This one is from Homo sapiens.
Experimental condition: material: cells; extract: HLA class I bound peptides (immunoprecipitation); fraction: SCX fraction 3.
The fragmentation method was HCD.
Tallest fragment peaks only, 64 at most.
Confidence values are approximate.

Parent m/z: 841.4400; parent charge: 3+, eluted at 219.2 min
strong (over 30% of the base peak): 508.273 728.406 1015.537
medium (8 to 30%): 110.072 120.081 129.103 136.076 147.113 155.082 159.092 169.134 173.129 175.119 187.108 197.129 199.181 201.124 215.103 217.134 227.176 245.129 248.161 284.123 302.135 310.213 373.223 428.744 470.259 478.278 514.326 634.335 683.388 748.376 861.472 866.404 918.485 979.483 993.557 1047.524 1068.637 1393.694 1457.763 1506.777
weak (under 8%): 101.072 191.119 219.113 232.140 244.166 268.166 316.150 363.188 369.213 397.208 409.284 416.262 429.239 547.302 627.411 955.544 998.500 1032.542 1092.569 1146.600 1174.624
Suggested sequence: VDSILLTHIGDDNLPGINSMLQR at M+1 90%
Mods: none; Theoretical neutral mass: 2520.3006 Da; Bond coverage: 10 of 22; Residues the ladder does not order: V1-D2, I4-N13, G16-I17, L21-Q22
Fragment matches: {"175.119": "y(1)+", "416.262": "y(3)+", "547.302": "y(4)+", "634.335": "y(5)+", "748.376": "y(6)+", "918.485": "y(8)+", "1015.537": "y(9)+", "508.273": "y(9)++", "215.103": "b(2)+", "302.135": "b(3)+", "1393.694": "b(13)+", "1506.777": "b(14)+", "284.123": "b(3)-H2O+", "397.208": "b(4)-H2O+", "187.108": "a(2)+", "155.082": "internal PG", "173.129": "internal SI-CO", "199.181": "internal IL-CO", "201.124": "internal SI", "227.176": "internal IL", "268.166": "internal LPG", "316.150": "internal DSI", "101.072": "imm(Q)", "110.072": "imm(H)"}